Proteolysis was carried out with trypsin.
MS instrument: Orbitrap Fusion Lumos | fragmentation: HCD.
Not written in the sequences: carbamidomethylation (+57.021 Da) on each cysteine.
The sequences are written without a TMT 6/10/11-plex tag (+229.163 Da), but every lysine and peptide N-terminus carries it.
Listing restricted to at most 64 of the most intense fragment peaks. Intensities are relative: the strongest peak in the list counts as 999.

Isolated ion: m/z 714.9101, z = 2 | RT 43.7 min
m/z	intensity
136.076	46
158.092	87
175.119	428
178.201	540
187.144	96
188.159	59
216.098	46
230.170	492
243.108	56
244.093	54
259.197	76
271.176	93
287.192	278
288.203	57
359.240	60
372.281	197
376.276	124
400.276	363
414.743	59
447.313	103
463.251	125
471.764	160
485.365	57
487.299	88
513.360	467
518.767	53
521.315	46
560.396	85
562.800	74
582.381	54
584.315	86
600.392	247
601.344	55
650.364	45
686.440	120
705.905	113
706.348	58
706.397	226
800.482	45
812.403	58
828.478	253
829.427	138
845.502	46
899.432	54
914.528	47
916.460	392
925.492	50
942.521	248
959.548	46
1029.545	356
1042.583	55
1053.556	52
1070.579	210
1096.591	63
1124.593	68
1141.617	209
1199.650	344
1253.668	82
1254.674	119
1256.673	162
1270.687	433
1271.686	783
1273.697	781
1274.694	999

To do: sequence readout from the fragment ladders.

At charge 2+, a precursor m/z of 714.9101 gives a neutral mass of 1427.806 Da.

y series, C-terminal residue first, counted from water plus a proton (19.018):
y1 175.119: +156.101 = R
y2 288.203: +113.084 = L/I
y3 359.240: +71.037 = A
y4 487.299: +128.059 = Q
y5 601.344: +114.045 = N
y7 829.427: +228.083 = a gap, perhaps M + P, or N + N
y8 916.460: +87.033 = S
y9 1029.545: +113.085 = L/I
Step from the last y ion to MH+: 399.27 = a gap, perhaps A + V, or G + L/I, after taking off the terminal +229.16

b ladder from the N-terminus, baseline proton = 1.007:
b1 287.192: +286.185 = G with the terminal +229.16
b2 400.276: +113.084 = L/I
b3 513.360: +113.084 = L/I
b4 600.392: +87.032 = S
b6 828.478: +228.086 = a gap, perhaps M + P, or N + N
b7 942.521: +114.043 = N
b8 1070.579: +128.058 = Q
b9 1141.617: +71.038 = A
Delta mass, final b ion to full peptide (MH+ minus water): 269.19 = a gap, perhaps L/I + R

These singly charged ions give only part of the sequence: GLLS{228.086}NQALR. Read L as L or I.

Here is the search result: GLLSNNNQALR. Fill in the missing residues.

228.086: NN, 228.086 by calculation
The peptide's calculated mass is 1427.805 Da.

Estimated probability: 99%
Matched peaks: y(1) = 175.119, y(2) = 288.203, y(3) = 359.240, y(4) = 487.299, y(5) = 601.344, y(7) = 829.427, y(8) = 916.460, y(9) = 1029.545, b(1) = 287.192, b(2) = 400.276, b(3) = 513.360, b(4) = 600.392, b(6) = 828.478, b(7) = 942.521, b(8) = 1070.579, b(9) = 1141.617, y(1)-NH3 = 158.092, y(2)-NH3 = 271.176, y(5)-NH3 = 584.315, y(7)-NH3 = 812.403, y(8)-NH3 = 899.432, b(4)-H2O = 582.381, b(7)-NH3 = 925.492, b(8)-NH3 = 1053.556, b(9)-NH3 = 1124.593, a(1) = 259.197, a(2) = 372.281, a(3) = 485.365, a(6) = 800.482, a(7) = 914.528, a(8) = 1042.583, p-H2O++ = 705.905, p-NH3++ = 706.397, int(NQ) = 243.108, whole tag = 230.170